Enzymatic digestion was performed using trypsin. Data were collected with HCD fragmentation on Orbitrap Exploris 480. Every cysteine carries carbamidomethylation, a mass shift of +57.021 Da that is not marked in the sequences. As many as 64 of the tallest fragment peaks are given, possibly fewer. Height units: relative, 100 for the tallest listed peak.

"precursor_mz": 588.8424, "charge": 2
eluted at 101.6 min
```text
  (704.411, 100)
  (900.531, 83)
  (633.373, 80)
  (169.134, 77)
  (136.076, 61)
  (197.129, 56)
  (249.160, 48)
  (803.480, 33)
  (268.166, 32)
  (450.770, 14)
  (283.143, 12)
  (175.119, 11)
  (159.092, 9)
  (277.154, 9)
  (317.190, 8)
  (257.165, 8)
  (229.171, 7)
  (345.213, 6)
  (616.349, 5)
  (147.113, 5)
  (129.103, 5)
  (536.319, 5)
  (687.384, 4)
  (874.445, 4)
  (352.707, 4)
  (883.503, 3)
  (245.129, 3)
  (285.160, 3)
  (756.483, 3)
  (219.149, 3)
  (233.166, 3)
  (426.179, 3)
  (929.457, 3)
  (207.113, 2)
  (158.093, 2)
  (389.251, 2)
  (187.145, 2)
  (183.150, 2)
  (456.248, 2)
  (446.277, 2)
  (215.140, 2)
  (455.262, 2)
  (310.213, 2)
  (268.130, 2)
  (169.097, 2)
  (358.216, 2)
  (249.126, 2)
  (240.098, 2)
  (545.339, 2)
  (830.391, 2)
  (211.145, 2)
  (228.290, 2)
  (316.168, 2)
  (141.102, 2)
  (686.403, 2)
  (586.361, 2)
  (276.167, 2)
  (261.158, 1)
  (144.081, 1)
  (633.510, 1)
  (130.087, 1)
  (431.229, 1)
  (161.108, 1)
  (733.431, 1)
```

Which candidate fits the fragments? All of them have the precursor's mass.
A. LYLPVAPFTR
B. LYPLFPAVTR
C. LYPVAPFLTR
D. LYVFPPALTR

Choice C (LYPVAPFLTR). Ion types: b and y; matched: 6 for A, 7 for B, 12 for C and 6 for D.

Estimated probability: 99%
Fragment matches: 136.08 (Imm-Y), 141.10 (int(AP-28)), 158.09 (y1-17), 169.10 (int(AP)), 169.13 (int(PV-28)), 175.12 (y1), 187.15 (int(LT-28)), 197.13 (int(PV)), 215.14 (int(LT)), 233.17 (int(FL-28)), 245.13 (int(PF)), 249.16 (a2), 261.16 (int(FL)), 268.17 (int(PVA)), 276.17 (y2), 277.15 (b2), 316.17 (int(APF)), 317.19 (y5^2+), 352.71 (y6^2+), 358.22 (int(PFL)), 389.25 (y3), 431.23 (int(YPVA)), 450.77 (y8^2+), 455.26 (b4-18), 536.32 (y4), 616.35 (y5-17), 633.37 (y5), 686.40 (y6-18), 687.38 (y6-17), 704.41 (y6), 803.48 (y7), 883.50 (b8-18), 900.53 (y8)